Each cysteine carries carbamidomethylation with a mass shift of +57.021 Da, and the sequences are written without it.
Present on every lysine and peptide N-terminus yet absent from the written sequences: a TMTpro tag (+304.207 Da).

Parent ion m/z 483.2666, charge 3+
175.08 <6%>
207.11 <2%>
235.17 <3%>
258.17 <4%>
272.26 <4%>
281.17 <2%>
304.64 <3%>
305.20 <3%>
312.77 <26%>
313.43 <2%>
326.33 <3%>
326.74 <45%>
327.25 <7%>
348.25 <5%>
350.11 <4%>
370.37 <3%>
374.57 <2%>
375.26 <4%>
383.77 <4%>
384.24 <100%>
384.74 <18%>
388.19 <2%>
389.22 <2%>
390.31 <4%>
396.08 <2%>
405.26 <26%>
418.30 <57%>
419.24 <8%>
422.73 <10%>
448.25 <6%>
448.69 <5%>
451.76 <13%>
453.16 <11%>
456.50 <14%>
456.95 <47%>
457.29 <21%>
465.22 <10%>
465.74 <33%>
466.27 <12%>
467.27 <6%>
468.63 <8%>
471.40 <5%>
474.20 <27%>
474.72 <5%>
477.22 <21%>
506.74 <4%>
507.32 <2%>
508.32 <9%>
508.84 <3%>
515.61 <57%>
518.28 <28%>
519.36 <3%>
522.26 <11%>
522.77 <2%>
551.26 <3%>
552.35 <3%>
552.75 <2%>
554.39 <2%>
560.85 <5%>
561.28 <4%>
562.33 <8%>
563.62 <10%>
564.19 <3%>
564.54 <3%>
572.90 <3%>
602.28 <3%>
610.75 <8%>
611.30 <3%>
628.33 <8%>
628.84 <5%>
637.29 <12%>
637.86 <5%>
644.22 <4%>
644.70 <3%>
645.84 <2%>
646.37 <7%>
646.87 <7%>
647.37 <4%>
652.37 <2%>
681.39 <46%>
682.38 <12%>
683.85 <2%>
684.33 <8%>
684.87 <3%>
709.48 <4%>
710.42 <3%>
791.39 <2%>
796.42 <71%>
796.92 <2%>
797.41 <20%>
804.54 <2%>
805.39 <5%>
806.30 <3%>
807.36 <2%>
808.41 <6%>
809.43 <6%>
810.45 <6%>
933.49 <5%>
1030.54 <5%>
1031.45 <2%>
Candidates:
* LPHDYLTER	secure, 99%
Formula: C59[13C]7H103N15[15N]2O19
Calculated mass: 1446.7792 Da
Matched intensity: 56%
Backbone bonds with an ion: 8 of 8
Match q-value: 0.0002
Taxon: Streptomyces formicae
Measured neutral mass: 1446.778 Da
Residues whose order the peaks leave open: none
Assignments: [(384.24, "b4 2+"), (796.42, "y6"), (418.30, "b1"), (515.61, "y8 2+"), (456.95, "b5-H2O 2+"), (681.39, "y5"), (326.74, "b3 2+"), (465.74, "b5 2+"), (518.28, "y4"), (405.26, "y3"), (637.29, "b8 2+"), (682.38, "y5 isotope"), (522.26, "b6 2+"), (628.33, "b8-H2O 2+"), (419.24, "b1 isotope"), (175.08, "y1"), (1030.54, "y8"), (933.49, "y7"), (519.36, "y4 isotope"), (572.90, "b7 2+"), (388.19, "y3-NH3"), (1031.45, "y8 isotope"), (652.37, "b3")]

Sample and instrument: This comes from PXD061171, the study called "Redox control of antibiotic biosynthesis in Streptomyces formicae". Sample species: Streptomyces formicae. The protease here was trypsin. For these measurements the instrument was Orbitrap Eclipse and fragmentation was done by CID. Low-resolution MS/MS; allow 0.5 m/z on fragment masses.